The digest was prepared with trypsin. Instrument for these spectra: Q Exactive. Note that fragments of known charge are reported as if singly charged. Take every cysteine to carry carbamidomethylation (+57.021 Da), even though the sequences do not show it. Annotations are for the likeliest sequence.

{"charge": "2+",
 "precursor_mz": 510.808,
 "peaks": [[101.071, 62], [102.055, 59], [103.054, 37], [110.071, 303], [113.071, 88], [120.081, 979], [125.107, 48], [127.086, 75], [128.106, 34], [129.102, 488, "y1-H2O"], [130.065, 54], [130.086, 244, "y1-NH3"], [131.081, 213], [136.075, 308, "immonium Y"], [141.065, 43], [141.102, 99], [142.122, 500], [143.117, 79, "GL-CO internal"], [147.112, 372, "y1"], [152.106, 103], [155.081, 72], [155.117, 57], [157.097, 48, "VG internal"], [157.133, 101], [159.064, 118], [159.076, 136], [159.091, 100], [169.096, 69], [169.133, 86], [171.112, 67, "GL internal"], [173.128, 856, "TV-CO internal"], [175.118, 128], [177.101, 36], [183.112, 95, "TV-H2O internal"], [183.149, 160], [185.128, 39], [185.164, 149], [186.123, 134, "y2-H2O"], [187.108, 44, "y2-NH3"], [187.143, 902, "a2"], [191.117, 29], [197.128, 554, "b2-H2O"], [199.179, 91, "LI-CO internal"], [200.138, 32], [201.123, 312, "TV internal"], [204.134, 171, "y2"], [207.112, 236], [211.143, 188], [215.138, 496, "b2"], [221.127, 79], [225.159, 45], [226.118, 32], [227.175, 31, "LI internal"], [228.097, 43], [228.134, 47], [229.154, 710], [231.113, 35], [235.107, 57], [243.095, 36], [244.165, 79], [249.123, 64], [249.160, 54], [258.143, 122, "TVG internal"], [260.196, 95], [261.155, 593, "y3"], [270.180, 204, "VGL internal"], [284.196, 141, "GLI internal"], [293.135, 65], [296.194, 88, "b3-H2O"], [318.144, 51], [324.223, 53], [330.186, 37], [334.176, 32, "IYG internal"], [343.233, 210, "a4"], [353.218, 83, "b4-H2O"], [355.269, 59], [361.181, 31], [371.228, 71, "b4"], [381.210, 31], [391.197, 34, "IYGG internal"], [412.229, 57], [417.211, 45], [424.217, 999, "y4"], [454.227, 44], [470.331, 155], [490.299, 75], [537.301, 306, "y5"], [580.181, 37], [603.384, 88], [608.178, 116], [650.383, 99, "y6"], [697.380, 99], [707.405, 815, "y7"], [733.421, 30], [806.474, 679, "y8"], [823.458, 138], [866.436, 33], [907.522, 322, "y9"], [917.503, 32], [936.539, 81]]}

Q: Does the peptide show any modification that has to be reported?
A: No.

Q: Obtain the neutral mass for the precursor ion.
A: 1019.601 Da, from (m/z − 1.00728) × 2.

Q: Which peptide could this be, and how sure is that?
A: LTVGLIYGGK (confidence 0.99)

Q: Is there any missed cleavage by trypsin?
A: Missed sites: 0.